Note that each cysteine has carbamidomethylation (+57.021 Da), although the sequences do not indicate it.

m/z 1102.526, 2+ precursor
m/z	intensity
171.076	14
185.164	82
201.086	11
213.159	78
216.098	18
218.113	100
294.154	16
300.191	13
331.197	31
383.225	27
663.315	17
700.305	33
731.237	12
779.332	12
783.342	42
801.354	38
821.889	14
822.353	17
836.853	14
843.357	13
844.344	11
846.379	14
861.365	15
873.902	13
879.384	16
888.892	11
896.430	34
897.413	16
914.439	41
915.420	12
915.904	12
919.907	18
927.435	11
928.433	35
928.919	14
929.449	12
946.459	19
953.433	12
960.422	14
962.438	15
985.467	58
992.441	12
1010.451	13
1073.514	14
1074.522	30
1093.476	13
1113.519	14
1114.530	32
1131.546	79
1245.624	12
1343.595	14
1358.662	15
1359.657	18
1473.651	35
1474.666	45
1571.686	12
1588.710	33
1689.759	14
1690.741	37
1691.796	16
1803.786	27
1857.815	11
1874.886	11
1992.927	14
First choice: VLSTNTDDNIGGAHFTETLAQ [secure, 99%]
Modifications: none; Elemental formula: C93H146N26O36; Monoisotopic mass: 2203.0393 Da; Intensity explained: 49%; Source protein: Heat shock 70 kDa protein 14 (HSPA14, Q0VDF9); Precursor neutral mass: 2203.037 Da; Residues whose order the peaks leave open: V1-L2, G12-A13, H14-T18, A20-Q21
Assignments: [(218.113, "y2"), (331.197, "y3"), (946.459, "y8"), (1074.522, "y10"), (1131.546, "y11"), (1358.662, "y13"), (1588.710, "y15"), (1689.759, "y16"), (1803.786, "y17"), (213.159, "b2"), (300.191, "b3"), (846.379, "b8"), (960.422, "b9"), (1073.514, "b10"), (201.086, "y2-NH3"), (1571.686, "y15-NH3"), (383.225, "b4-H2O"), (928.433, "b18-H2O 2+"), (928.919, "b18-NH3 2+"), (985.467, "b19-NH3 2+"), (185.164, "a2"), (216.098, "TN internal"), (1359.657, "y13 M+1")]

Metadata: Sample organism: Homo sapiens. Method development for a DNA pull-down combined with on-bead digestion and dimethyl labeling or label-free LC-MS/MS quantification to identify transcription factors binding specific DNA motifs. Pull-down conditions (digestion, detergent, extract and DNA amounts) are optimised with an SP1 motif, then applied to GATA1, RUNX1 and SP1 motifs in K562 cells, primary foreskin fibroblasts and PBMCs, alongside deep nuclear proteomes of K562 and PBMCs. Recorded for this sample: strain: K562; treatment: none (nuclear proteome); extract: nuclear extract, FASP digest; method: label-free, SAX fractionation; fraction: SAX pH 4. Peptide fragmentation: HCD.